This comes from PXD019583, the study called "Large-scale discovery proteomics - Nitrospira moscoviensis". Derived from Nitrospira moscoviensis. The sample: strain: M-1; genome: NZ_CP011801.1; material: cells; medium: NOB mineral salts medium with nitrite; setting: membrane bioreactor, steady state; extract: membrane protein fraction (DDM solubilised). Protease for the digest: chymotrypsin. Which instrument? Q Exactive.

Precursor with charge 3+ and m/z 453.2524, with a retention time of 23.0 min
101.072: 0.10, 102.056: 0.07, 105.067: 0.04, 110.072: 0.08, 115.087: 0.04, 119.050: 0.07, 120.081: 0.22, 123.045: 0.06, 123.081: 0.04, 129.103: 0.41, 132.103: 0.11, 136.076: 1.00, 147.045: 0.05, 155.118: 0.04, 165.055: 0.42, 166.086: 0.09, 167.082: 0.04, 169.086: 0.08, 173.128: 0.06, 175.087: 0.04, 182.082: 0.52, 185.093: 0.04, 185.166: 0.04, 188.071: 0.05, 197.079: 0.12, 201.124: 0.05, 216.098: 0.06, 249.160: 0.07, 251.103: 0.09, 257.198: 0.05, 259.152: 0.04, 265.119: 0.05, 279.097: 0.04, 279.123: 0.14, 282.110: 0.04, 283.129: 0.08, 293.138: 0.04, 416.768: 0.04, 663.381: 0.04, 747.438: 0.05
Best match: KKIVDYLSQTY
Confidence: 90%
Modifications: none | Theoretical neutral mass: 1356.7289 Da | Protein: Putative dihem cytochrome c (NITMOv2_3642, A0A0K2GGR8) | Position in protein: 418-428 | Taxon: Nitrospira moscoviensis
Fragment assignments: y1 182.082; y2 283.129; b2 257.198; b2^2 129.103; b6 747.438; y2-H2O 265.119; internal LS-CO 173.128; internal LS 201.124; internal SQ 216.098; internal DY-CO 251.103; internal DY 279.097; imm. Q 101.072; imm. Y 136.076